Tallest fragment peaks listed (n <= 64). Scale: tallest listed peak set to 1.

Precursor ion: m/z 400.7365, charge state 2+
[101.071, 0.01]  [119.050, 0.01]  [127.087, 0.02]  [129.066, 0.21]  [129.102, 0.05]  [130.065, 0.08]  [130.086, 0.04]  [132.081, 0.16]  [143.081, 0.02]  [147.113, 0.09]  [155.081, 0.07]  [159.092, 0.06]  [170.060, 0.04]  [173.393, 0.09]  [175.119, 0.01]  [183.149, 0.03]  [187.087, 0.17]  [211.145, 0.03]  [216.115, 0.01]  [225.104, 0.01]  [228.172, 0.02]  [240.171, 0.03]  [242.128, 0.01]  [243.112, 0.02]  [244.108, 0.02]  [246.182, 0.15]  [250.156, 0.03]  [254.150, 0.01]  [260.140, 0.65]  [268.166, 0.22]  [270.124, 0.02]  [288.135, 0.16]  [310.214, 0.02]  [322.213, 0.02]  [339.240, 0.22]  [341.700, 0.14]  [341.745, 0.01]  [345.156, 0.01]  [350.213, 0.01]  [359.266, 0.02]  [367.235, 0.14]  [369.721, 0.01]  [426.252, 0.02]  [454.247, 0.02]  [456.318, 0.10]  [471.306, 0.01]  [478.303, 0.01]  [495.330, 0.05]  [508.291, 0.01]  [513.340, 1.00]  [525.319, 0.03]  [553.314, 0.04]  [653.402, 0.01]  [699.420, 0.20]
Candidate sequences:
  TWGPLVK (confidence 99%)
Modified residues: none | Molecular formula: C39H61N9O9 | Calculated monoisotopic mass: 799.4592 Da | Error: -1.0 ppm | Bond coverage: 6 of 6 | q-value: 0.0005 | Protein: Bacterial extracellular solute-binding protein (FEAC_02050, A0A0D8FX36) | Position in protein: 341-347 | Measured neutral mass: 799.458 Da | Residues the ladder does not order: none
Marked peaks: 127.087: int GP-CO, 129.102: y1-H2O, 130.086: y1-NH3, 147.113: y1, 155.081: int GP, 159.092: imm(W), 183.149: int PL-CO, 211.145: int PL, 216.115: int WG-CO, 228.172: y2-H2O, 244.108: int WG, 246.182: y2, 260.140: a2, 268.166: int GPL, 270.124: b2-H2O, 288.135: b2, 310.214: int PLV, 341.700: y6-NH3 2+, 345.156: b3, 350.213: y6 2+, 359.266: y3, 367.235: int GPLV, 454.247: int WGPL, 456.318: y4, 513.340: y5, 699.420: y6

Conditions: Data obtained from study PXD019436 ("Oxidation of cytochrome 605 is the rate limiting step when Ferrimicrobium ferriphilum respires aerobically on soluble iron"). In terms of species, the sample is from Ferrimicrobium acidiphilum DSM 19497. Conditions of this sample: run type: fraction series; strain: DSM 19497; material: cells; fraction: basic reverse phase fraction 01. Digestion of the proteins employed trypsin. The peptide ions were fragmented by HCD; the mass spectrometer was Orbitrap Fusion.